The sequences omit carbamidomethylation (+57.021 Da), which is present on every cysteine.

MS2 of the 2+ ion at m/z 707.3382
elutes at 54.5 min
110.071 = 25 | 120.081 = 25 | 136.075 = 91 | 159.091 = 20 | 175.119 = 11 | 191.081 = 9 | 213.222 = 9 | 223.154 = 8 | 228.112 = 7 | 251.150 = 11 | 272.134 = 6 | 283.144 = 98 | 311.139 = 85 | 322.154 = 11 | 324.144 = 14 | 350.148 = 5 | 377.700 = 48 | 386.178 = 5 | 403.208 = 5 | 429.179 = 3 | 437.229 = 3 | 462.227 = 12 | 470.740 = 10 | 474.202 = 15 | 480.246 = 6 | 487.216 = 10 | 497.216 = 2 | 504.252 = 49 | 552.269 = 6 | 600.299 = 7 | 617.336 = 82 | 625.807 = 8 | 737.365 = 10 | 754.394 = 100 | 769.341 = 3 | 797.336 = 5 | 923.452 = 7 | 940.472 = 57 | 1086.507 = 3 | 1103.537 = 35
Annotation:
m/z 110.07: immonium H
m/z 120.08: immonium F
m/z 136.08: immonium Y
m/z 159.09: immonium W
m/z 175.12: y1+
m/z 223.15: int. HL-CO
m/z 251.15: int. HL
m/z 272.13: y2-NH3+
m/z 283.14: a2+
m/z 311.14: b2+
m/z 322.15: int. YW-CO
m/z 324.14: int. WH
m/z 350.15: int. YW
m/z 377.70: y6++
m/z 386.18: y3-NH3+
m/z 403.21: y3+
m/z 437.23: int. WHL
m/z 462.23: y7-NH3++
m/z 470.74: y7++
m/z 474.20: b3+
m/z 497.22: int. FYW
m/z 504.25: y4+
m/z 552.27: y8++
m/z 617.34: y5+
m/z 625.81: y9++
m/z 737.37: y6-NH3+
m/z 754.39: y6+
m/z 769.34: a5+
m/z 797.34: b5+
m/z 923.45: y7-NH3+
m/z 940.47: y7+
m/z 1086.51: y8-NH3+
m/z 1103.54: y8+
Candidate sequences:
1) YFYWHLTNNR - 0.99
Modified residues: none
Elemental formula: C68H88N18O16
Calculated mass: 1412.6626 Da
Share of listed intensity explained: 95%
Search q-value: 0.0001

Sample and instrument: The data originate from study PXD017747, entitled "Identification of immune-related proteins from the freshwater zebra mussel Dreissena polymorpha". This one is from Dreissena polymorpha. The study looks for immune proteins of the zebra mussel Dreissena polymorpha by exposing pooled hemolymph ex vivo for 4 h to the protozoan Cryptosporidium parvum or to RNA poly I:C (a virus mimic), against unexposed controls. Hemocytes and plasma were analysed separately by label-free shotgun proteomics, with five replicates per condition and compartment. enzyme=trypsin. Run on Q Exactive HF.